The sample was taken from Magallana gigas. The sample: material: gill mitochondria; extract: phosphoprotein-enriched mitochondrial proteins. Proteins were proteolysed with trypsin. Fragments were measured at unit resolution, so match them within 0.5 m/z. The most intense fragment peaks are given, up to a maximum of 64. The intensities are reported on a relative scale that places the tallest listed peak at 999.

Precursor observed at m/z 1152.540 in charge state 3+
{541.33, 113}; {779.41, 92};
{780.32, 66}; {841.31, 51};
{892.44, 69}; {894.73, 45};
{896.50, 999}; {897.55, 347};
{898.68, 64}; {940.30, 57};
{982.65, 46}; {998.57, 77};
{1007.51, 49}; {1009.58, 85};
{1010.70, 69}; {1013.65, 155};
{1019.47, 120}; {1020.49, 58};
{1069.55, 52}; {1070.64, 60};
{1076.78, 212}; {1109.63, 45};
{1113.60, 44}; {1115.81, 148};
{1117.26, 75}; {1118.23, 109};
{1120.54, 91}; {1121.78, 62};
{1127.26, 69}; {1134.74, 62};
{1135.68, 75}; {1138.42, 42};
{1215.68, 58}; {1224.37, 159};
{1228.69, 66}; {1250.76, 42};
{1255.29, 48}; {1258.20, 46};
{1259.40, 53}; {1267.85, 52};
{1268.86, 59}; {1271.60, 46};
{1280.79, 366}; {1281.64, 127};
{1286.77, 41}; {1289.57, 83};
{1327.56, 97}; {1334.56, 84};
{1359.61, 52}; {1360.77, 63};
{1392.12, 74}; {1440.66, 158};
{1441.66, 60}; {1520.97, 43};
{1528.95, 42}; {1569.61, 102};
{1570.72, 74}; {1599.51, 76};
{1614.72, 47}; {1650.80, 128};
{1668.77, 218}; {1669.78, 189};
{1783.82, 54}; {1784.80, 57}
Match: TEPSPEAEVEEELEVDELYEELPEEPVAVR
How sure: strong, 90%
Modified residues: none; Elemental formula: C150H231N33O60; Monoisotopic mass: 3454.6039 Da; Neutral mass: 3454.598 Da; Order not fixed by the main ion series: T1-E8, E17-L18, Y19-E21, P23-E25, P26-R30
Explained peaks: [(541.33, "y5"), (841.31, "b8"), (892.44, "b16++"), (894.73, "y15++"), (896.50, "y8"), (897.55, "y8 iso1"), (940.30, "b9"), (1009.58, "y9"), (1010.70, "y9 iso1"), (1013.65, "b18++"), (1069.55, "b10"), (1120.54, "y19-H2O++ or y10-H2O"), (1224.37, "b21++"), (1271.60, "b22-H2O++"), (1280.79, "b22++"), (1327.56, "b12"), (1440.66, "b13"), (1441.66, "b13 iso1"), (1569.61, "b14"), (1570.72, "b14 iso1"), (1650.80, "b15-H2O"), (1668.77, "b15"), (1669.78, "b15 iso1"), (1783.82, "b16"), (1784.80, "b16 iso1")]